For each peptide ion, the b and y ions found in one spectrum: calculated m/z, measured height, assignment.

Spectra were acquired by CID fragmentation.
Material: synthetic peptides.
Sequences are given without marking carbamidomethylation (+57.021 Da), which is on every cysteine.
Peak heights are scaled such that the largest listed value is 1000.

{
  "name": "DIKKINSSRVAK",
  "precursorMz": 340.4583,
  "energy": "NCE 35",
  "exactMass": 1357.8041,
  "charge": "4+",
  "mz_values": [147.113, 158.445, 159.113, 179.110, 200.136, 216.466, 218.150, 229.118, 237.163, 238.150, 243.158, 254.480, 267.161, 280.679, 292.175, 296.171, 299.700, 317.218, 324.195, 334.873, 348.205, 377.572, 381.217, 381.228, 400.237, 404.907, 415.266, 437.759, 443.753, 473.319, 485.308, 501.806, 560.352, 565.854, 571.338, 598.392, 606.857, 622.396, 647.383, 712.435, 761.426, 874.510],
  "intensity_values": [24, 2, 1, 2, 4, 6, 8, 52, 4, 3, 4, 8, 2, 13, 45, 22, 13, 14, 86, 19, 10, 1000, 96, 96, 10, 214, 122, 122, 8, 4, 19, 202, 8, 31, 5, 7, 1, 1, 5, 1, 2, 1],
  "label": ["y1", "y4^3+", "y3^2+", "b3^2+", "b5^3+", "y6^3+", "y2", "b2", "y4^2+", "b6^3+", "b4^2+", "y7^3+", "b7^3+", "y5^2+", "y8^3+", "b8^3+", "b5^2+", "y3", "y6^2+", "y9^3+", "b9^3+", "y10^3+", "y7^2+", "b10^3+", "b7^2+", "b11^3+", "y11^3+", "y8^2+", "b8^2+", "y4", "b4", "y9^2+", "y5", "y10^2+", "b10^2+", "b5", "b11^2+", "y11^2+", "y6", "b6", "y7", "y8"]
}

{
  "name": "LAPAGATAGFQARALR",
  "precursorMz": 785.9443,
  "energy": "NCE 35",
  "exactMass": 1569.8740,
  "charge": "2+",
  "mz_values": [282.181, 288.203, 353.218, 359.240, 410.240, 459.767, 481.277, 495.286, 515.341, 545.809, 581.328, 582.325, 586.378, 606.828, 609.839, 642.346, 645.357, 653.362, 693.884, 698.888, 710.383, 714.437, 729.402, 857.452, 861.505, 918.527, 985.510, 989.564, 1056.547, 1090.612, 1161.649, 1212.648, 1218.670, 1283.686, 1289.707, 1386.760, 1396.770, 1457.797],
  "intensity_values": [10, 11, 7, 55, 14, 15, 20, 17, 19, 31, 23, 13, 25, 34, 47, 27, 25, 12, 1000, 32, 17, 26, 174, 12, 15, 59, 15, 38, 14, 40, 16, 80, 34, 28, 14, 21, 228, 1],
  "label": ["b3", "y2", "b4", "y3", "b5", "y8^2+", "b6", "y9^2+", "y4", "y10^2+", "y11^2+", "b7", "y5", "b13^2+", "y12^2+", "b14^2+", "y13^2+", "b8", "y14^2+", "b15^2+", "b9", "y6", "y15^2+", "b10", "y7", "y8", "b11", "y9", "b12", "y10", "y11", "b13", "y12", "b14", "y13", "y14", "b15", "y15"]
}

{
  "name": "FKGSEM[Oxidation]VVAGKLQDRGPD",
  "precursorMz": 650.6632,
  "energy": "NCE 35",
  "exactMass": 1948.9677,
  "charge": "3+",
  "mz_values": [210.616, 231.098, 275.137, 276.171, 280.127, 288.119, 333.192, 344.156, 348.655, 398.189, 400.698, 420.224, 444.220, 447.723, 464.746, 483.242, 493.257, 528.775, 549.267, 559.247, 575.800, 578.309, 627.844, 632.342, 687.306, 696.302, 696.371, 701.361, 753.885, 765.883, 795.371, 800.390, 809.399, 831.935, 837.909, 860.446, 894.439, 901.957, 908.972, 928.485, 965.476, 985.506, 1022.498, 1056.543, 1150.593, 1155.612, 1254.680, 1263.677, 1401.715, 1506.762],
  "intensity_values": [1, 30, 1, 60, 1, 6, 4, 2, 1, 4, 13, 7, 60, 7, 11, 6, 28, 29, 21, 48, 20, 31, 26, 42, 47, 21, 21, 41, 75, 36, 25, 113, 67, 16, 1000, 47, 25, 19, 22, 12, 17, 37, 15, 46, 8, 11, 2, 1, 1, 1],
  "label": ["b4^2+", "y2", "b5^2+", "b2", "y5^2+", "y3", "b3", "y6^2+", "b6^2+", "b7^2+", "y7^2+", "b4", "y4", "b8^2+", "y8^2+", "b9^2+", "y9^2+", "y10^2+", "b5", "y5", "b11^2+", "y11^2+", "y12^2+", "b12^2+", "y6", "b6", "b13^2+", "y13^2+", "b14^2+", "y14^2+", "b7", "y7", "y15^2+", "b15^2+", "y16^2+", "b16^2+", "b8", "y17^2+", "b17^2+", "y8", "b9", "y9", "b10", "y10", "b11", "y11", "y12", "b12", "y13", "b14"]
}

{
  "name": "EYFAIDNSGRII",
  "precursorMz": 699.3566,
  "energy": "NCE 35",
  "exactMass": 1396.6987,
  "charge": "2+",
  "mz_values": [245.186, 293.113, 330.195, 387.709, 401.287, 440.182, 444.251, 458.309, 479.769, 511.219, 545.341, 553.304, 577.267, 624.303, 633.809, 659.383, 739.330, 774.410, 853.373, 887.495, 940.405, 958.532, 997.426, 1105.600, 1153.527, 1266.611, 1268.663],
  "intensity_values": [90, 67, 3, 9, 74, 84, 14, 159, 13, 175, 151, 127, 1000, 309, 491, 195, 72, 901, 33, 347, 57, 251, 29, 151, 377, 66, 4],
  "label": ["y2", "b2", "y6^2+", "y7^2+", "y3", "b3", "y8^2+", "y4", "y9^2+", "b4", "y5", "y10^2+", "b10^2+", "b5", "b11^2+", "y6", "b6", "y7", "b7", "y8", "b8", "y9", "b9", "y10", "b10", "b11", "y11"]
}

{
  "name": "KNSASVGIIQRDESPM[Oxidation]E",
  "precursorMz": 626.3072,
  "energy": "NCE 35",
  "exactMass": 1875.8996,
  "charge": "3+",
  "mz_values": [201.111, 243.145, 295.096, 322.672, 330.177, 379.214, 392.149, 401.214, 435.756, 440.179, 479.181, 488.246, 499.785, 504.209, 560.751, 577.836, 587.315, 608.223, 617.293, 635.349, 644.336, 645.803, 695.338, 699.870, 723.250, 738.854, 743.386, 757.420, 774.372, 791.913, 817.888, 865.431, 870.504, 874.910, 879.351, 998.563, 1007.410, 1120.494, 1154.664, 1398.734],
  "intensity_values": [1, 3, 46, 3, 1, 15, 514, 4, 38, 5, 298, 10, 19, 23, 53, 221, 16, 71, 41, 51, 24, 11, 5, 619, 29, 6, 1000, 90, 6, 89, 10, 583, 23, 42, 46, 7, 49, 7, 1, 1],
  "label": ["b4^2+", "b2", "y2", "b7^2+", "b3", "b8^2+", "y3", "b4", "b9^2+", "y7^2+", "y4", "b5", "b10^2+", "y8^2+", "y9^2+", "b11^2+", "b6", "y5", "y10^2+", "b12^2+", "b7", "y11^2+", "y12^2+", "b13^2+", "y6", "y13^2+", "b14^2+", "b8", "y14^2+", "b15^2+", "y15^2+", "b16^2+", "b9", "y16^2+", "y7", "b10", "y8", "y9", "b11", "b13"]
}

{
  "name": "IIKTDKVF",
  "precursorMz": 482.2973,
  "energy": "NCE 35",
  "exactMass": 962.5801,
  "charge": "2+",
  "mz_values": [166.086, 227.175, 254.642, 265.155, 305.166, 350.224, 355.270, 369.213, 393.250, 399.758, 425.755, 456.318, 508.277, 571.345, 609.324, 699.440, 737.419, 798.508, 850.503],
  "intensity_values": [187, 252, 1, 119, 4, 27, 38, 797, 62, 628, 275, 56, 67, 84, 406, 242, 1000, 319, 63],
  "label": ["y1", "b2", "y4^2+", "y2", "y5^2+", "b6^2+", "b3", "y6^2+", "y3", "b7^2+", "y7^2+", "b4", "y4", "b5", "y5", "b6", "y6", "b7", "y7"]
}

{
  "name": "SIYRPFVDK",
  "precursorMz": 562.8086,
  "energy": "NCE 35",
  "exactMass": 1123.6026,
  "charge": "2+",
  "mz_values": [201.123, 254.642, 262.140, 303.168, 309.174, 361.208, 364.187, 381.219, 382.708, 432.242, 462.751, 489.756, 508.277, 519.293, 520.288, 605.329, 617.341, 761.430, 764.409, 863.477, 924.494, 978.504],
  "intensity_values": [69, 4, 328, 43, 1, 80, 7, 15, 7, 20, 281, 32, 30, 46, 349, 256, 13, 85, 234, 890, 596, 1000],
  "label": ["b2", "y4^2+", "y2", "y5^2+", "b5^2+", "y3", "b3", "y6^2+", "b6^2+", "b7^2+", "y7^2+", "b8^2+", "y4", "y8^2+", "b4", "y5", "b5", "y6", "b6", "b7", "y7", "b8"]
}

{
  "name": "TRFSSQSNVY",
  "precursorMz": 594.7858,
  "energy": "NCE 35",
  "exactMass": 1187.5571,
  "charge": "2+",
  "mz_values": [182.081, 258.156, 281.150, 290.148, 354.177, 395.193, 397.693, 405.224, 454.715, 482.225, 492.257, 504.249, 544.262, 579.289, 610.283, 697.315, 707.347, 784.347, 794.379, 908.422, 931.416, 1007.490, 1087.517],
  "intensity_values": [31, 26, 37, 1, 2, 7, 2, 10, 80, 30, 27, 1000, 1, 15, 8, 12, 69, 4, 29, 111, 25, 153, 1],
  "label": ["y1", "b2", "y2", "b5^2+", "b6^2+", "y3", "b7^2+", "b3", "b8^2+", "y4", "b4", "b9^2+", "y9^2+", "b5", "y5", "y6", "b6", "y7", "b7", "b8", "y8", "b9", "y9"]
}

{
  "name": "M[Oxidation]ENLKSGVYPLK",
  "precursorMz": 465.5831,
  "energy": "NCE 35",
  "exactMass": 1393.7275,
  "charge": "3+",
  "mz_values": [147.113, 179.128, 260.197, 260.660, 277.085, 310.194, 316.657, 338.705, 357.250, 360.173, 382.221, 388.684, 391.128, 438.218, 446.269, 502.811, 504.212, 520.313, 559.832, 568.276, 619.381, 624.353, 632.307, 676.403, 719.339, 763.435, 776.361, 875.429, 891.530, 1038.492],
  "intensity_values": [31, 23, 28, 121, 87, 23, 45, 30, 300, 41, 157, 46, 62, 271, 1000, 105, 122, 445, 430, 89, 86, 244, 76, 76, 26, 151, 24, 31, 5, 21],
  "label": ["y1", "y3^2+", "y2", "y4^2+", "b2", "y5^2+", "b5^2+", "y6^2+", "y3", "b6^2+", "y7^2+", "b7^2+", "b3", "b8^2+", "y8^2+", "y9^2+", "b4", "y4", "y10^2+", "b10^2+", "y5", "y11^2+", "b5", "y6", "b6", "y7", "b7", "b8", "y8", "b9"]
}

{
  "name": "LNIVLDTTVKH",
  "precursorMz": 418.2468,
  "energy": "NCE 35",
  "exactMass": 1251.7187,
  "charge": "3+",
  "mz_values": [142.589, 156.077, 192.124, 228.134, 242.648, 284.172, 293.171, 341.218, 350.685, 383.240, 407.227, 440.287, 456.761, 484.288, 549.332, 553.371, 570.325, 585.336, 668.398, 700.362, 769.445, 813.446, 870.493, 912.515, 969.562],
  "intensity_values": [1, 33, 1, 385, 4, 17, 147, 103, 55, 13, 713, 24, 1000, 11, 1, 21, 636, 22, 21, 25, 1, 29, 8, 6, 1],
  "label": ["y2^2+", "y1", "y3^2+", "b2", "y4^2+", "y2", "y5^2+", "b3", "y6^2+", "y3", "y7^2+", "b4", "y8^2+", "y4", "b10^2+", "b5", "y10^2+", "y5", "b6", "y6", "b7", "y7", "b8", "y8", "b9"]
}

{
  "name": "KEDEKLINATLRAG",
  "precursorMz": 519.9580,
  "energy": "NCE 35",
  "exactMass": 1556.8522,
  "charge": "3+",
  "mz_values": [147.076, 152.092, 187.090, 208.634, 258.145, 259.158, 294.677, 303.178, 315.658, 351.698, 372.200, 373.172, 408.240, 416.262, 428.742, 464.782, 485.764, 502.214, 517.309, 521.282, 528.830, 571.806, 588.346, 593.351, 628.348, 630.309, 650.865, 702.389, 706.399, 715.386, 743.393, 815.473, 856.477, 928.557, 970.520, 1041.557, 1056.652, 1142.605, 1185.695, 1255.689, 1300.722],
  "intensity_values": [1, 1, 9, 1, 19, 7, 4, 43, 2, 9, 33, 69, 31, 141, 100, 17, 54, 100, 4, 3, 48, 26, 314, 226, 9, 79, 205, 509, 312, 1000, 60, 121, 41, 55, 2, 2, 2, 1, 1, 1, 1],
  "label": ["y2", "y3^2+", "b3^2+", "y4^2+", "b2", "y5^2+", "y6^2+", "y3", "b5^2+", "y7^2+", "b6^2+", "b3", "y8^2+", "y4", "b7^2+", "y9^2+", "b8^2+", "b4", "y5", "b9^2+", "y10^2+", "b10^2+", "y6", "y11^2+", "b11^2+", "b5", "y12^2+", "y7", "b12^2+", "y13^2+", "b6", "y8", "b7", "y9", "b8", "b9", "y10", "b10", "y11", "b11", "y12"]
}

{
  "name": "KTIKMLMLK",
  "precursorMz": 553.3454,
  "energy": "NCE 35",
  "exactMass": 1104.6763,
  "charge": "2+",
  "mz_values": [230.150, 236.168, 260.197, 318.185, 343.234, 358.230, 382.232, 391.237, 423.751, 471.329, 480.293, 489.298, 504.321, 602.369, 635.362, 715.453, 763.457, 846.494, 876.541, 959.578, 977.589],
  "intensity_values": [48, 9, 213, 14, 63, 23, 36, 145, 75, 160, 311, 1000, 258, 99, 338, 98, 308, 281, 596, 770, 979],
  "label": ["b2", "b4^2+", "y2", "y5^2+", "b3", "b6^2+", "y6^2+", "y3", "b7^2+", "b4", "b8^2+", "y8^2+", "y4", "b5", "y5", "b6", "y6", "b7", "y7", "b8", "y8"]
}

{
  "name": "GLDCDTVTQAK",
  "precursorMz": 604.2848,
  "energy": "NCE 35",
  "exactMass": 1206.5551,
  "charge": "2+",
  "mz_values": [171.113, 218.150, 286.140, 324.190, 346.208, 446.170, 447.256, 461.719, 519.232, 546.325, 561.197, 575.774, 647.372, 662.245, 761.313, 762.399, 862.361, 922.430, 990.420, 1037.457, 1061.457],
  "intensity_values": [6, 140, 86, 5, 135, 122, 717, 114, 1000, 166, 195, 107, 225, 88, 405, 486, 127, 321, 221, 360, 166],
  "label": ["b2", "y2", "b3", "y6^2+", "y3", "b4", "y4", "y8^2+", "y9^2+", "y5", "b5", "y10^2+", "y6", "b6", "b7", "y7", "b8", "y8", "b9", "y9", "b10"]
}

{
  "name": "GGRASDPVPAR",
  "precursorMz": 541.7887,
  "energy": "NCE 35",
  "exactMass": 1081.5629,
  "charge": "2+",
  "mz_values": [175.119, 215.114, 246.156, 270.169, 271.151, 321.154, 342.188, 343.209, 371.198, 419.214, 429.220, 442.277, 513.278, 539.330, 544.247, 641.300, 654.357, 740.369, 741.389, 812.426, 837.421, 908.458, 1025.549],
  "intensity_values": [594, 4, 34, 43, 302, 26, 213, 1000, 37, 127, 258, 262, 283, 117, 12, 52, 95, 337, 158, 152, 22, 245, 3],
  "label": ["y1", "b5^2+", "y2", "y5^2+", "b3", "b7^2+", "b4", "y3", "y7^2+", "b9^2+", "b5", "y4", "y10^2+", "y5", "b6", "b7", "y6", "b8", "y7", "y8", "b9", "b10", "y10"]
}